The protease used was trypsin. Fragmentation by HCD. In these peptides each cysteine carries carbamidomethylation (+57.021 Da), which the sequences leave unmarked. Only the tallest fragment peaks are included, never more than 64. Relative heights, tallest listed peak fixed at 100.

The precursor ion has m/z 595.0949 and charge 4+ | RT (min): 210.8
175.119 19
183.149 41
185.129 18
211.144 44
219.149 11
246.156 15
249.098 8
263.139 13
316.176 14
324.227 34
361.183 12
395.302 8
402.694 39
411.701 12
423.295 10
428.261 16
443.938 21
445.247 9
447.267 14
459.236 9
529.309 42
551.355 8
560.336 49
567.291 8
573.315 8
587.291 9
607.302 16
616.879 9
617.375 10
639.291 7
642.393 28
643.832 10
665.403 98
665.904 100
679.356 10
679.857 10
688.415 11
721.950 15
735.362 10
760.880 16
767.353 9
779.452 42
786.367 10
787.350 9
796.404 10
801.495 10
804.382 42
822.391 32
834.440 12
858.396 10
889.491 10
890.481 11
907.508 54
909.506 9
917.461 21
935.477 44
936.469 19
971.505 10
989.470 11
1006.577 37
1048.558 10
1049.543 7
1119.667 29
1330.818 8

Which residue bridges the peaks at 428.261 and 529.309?
They sit 101.048 apart, and that matches threonine (T) (residue mass 101.048).

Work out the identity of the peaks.
175.119 = y1; 428.261 = y4; 529.309 = y5; 642.393 = y6; 779.452 = y7; 907.508 = y8; 1006.577 = y9; 1119.667 = y10; 560.336 = y10^2; 616.879 = y11^2; 665.403 = y12^2; 443.938 = y12^3; 721.950 = y13^2; 447.267 = b4; 607.302 = b5; 735.362 = b6; 822.391 = b7; 411.701 = b7^2; 935.477 = b8; 1048.558 = b9; 573.315 = b10^2; 889.491 = y8-H2O; 890.481 = y8-NH3; 316.176 = b3-H2O; 804.382 = b7-H2O; 402.694 = b7-H2O^2; 917.461 = b8-H2O; 459.236 = b8-H2O^2; 183.149 = internal-LP-CO; 211.144 = internal-LP; 324.227 = internal-LLP; 423.295 = internal-PILV; 551.355 = internal-PILVQ; 688.415 = internal-PILVQH; 617.375 = y11^2 iso1; 665.904 = y12^2 iso1

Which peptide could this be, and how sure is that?
HPVLCQSLLPILVQHITGPVR
Confidence: 99%
Close rivals: none